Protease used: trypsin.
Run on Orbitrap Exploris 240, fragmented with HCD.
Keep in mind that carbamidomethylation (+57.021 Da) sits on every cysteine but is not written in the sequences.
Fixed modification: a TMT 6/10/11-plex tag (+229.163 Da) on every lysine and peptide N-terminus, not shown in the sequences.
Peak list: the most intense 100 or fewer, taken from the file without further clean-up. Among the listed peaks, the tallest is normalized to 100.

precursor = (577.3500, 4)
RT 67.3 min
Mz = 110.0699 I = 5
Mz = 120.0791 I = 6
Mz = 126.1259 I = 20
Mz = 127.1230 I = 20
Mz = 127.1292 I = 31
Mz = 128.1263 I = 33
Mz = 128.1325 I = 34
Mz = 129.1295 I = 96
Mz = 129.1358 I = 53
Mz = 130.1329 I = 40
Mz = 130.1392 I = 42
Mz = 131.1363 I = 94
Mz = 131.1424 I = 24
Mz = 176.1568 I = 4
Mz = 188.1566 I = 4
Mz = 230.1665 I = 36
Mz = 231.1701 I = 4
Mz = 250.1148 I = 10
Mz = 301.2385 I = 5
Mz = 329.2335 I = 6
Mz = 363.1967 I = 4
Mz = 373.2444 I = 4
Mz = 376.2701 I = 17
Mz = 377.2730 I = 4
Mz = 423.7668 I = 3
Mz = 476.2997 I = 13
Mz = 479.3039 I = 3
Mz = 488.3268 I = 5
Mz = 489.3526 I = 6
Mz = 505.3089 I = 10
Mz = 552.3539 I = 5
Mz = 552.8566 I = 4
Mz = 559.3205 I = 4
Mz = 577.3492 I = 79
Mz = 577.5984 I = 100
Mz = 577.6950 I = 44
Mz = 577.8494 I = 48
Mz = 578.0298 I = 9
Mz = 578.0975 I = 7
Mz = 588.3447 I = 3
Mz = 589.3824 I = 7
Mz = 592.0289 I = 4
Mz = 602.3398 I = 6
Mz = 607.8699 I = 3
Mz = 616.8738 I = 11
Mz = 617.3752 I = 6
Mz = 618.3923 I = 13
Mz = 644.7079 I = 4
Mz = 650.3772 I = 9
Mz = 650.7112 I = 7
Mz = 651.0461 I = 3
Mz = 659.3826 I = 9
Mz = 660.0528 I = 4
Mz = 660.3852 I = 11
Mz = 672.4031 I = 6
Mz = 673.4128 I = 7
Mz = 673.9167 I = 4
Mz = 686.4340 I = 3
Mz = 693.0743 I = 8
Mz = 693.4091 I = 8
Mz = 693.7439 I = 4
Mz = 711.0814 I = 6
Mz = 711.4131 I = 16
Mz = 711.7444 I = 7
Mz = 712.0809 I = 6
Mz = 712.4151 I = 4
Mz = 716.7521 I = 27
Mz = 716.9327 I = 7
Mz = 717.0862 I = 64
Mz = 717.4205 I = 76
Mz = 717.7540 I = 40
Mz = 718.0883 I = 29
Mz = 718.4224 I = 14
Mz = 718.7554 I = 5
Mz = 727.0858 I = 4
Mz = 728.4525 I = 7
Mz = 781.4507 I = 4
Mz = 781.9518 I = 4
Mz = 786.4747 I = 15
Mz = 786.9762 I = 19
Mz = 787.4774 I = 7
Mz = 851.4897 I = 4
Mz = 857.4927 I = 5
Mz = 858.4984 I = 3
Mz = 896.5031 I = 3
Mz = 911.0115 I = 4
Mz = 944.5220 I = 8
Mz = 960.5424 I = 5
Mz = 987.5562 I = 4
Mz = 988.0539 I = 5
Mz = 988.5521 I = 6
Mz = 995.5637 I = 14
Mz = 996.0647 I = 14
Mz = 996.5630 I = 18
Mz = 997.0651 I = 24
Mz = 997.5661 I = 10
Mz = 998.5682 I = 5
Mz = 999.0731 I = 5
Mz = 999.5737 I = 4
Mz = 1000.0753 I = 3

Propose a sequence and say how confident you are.
  VFLRESLEQKLEK	high, 99%

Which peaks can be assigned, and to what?
ion	m/z
p^4+i	577.5984
reporter ion	129.1295
reporter ion	131.1363
p^4	577.3492
reporter ion	129.1358
p^4+2i	577.8494
reporter ion	130.1392
reporter ion	130.1329
tag ion	230.1665
reporter ion	128.1325
reporter ion	128.1263
reporter ion	127.1292
reporter ion	131.1424
reporter ion	127.1230
reporter ion	126.1259
y1	376.2701
y3	618.3923
b2	476.2997
y6^2	616.8738
y2	505.3089
b6-NH3	944.5220
b4-NH3	728.4525
b3	589.3824
y7^2	673.4128
y8^2	716.9327
p^4+3i	578.0975
b1	329.2335
imm F	120.0791
y6^2+i	617.3752
b8^2	602.3398
y5^2	552.3539
b5-NH3	857.4927
a1	301.2385
y4^2	488.3268
y9^2+i	781.9518
b4^2	373.2444
y12^3	660.0528
y5^2+i	552.8566
y9^2	781.4507
y1+i	377.2730
y7^2+i	673.9167
tag ion+i	231.1701
y6-H2O^2	607.8699
b5-NH3+i	858.4984

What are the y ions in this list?
y1, y2, y3, y4, y5, y6, y7, y8, y9 and y12.

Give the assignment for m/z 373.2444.
That's b4^2 at m/z 373.2444, in other words the first 4 residues (VFLR), charge 2+.

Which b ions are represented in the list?
b1, b2, b3, b4 and b8.

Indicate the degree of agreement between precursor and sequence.
The mass error is -11.7 ppm, as the calculated m/z is 577.3567.